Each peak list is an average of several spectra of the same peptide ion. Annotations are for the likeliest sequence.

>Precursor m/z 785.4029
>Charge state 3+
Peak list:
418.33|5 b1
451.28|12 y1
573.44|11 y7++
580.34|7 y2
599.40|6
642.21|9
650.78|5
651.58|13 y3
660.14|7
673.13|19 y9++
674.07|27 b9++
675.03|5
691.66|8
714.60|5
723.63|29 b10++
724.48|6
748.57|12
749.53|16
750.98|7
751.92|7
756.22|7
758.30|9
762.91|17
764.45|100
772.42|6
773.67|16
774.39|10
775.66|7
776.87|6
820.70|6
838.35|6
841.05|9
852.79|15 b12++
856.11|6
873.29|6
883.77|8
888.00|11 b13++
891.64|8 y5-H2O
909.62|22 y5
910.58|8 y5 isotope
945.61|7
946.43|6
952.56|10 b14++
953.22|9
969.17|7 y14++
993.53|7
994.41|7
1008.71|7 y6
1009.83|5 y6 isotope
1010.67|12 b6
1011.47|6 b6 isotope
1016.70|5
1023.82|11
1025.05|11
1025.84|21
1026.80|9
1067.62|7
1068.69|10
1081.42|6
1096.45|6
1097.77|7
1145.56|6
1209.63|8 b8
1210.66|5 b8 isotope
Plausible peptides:
1) (itraq8)-IC(cam)M(ox)LGDAQHVEEAEK(itraq8) | 99%
Elemental formula: C85[13C]14H164N26[15N]2O33S2
Calculated monoisotopic mass: 2353.1867 Da
Intensity explained: 36%
Cleavages seen: 8 of 14
Stretches of unproven order: C2-D6, A7-Q8

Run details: Sample: Arabidopsis thaliana. Fragmentation by CID. The fragment scans are low resolution (about ±0.5 m/z).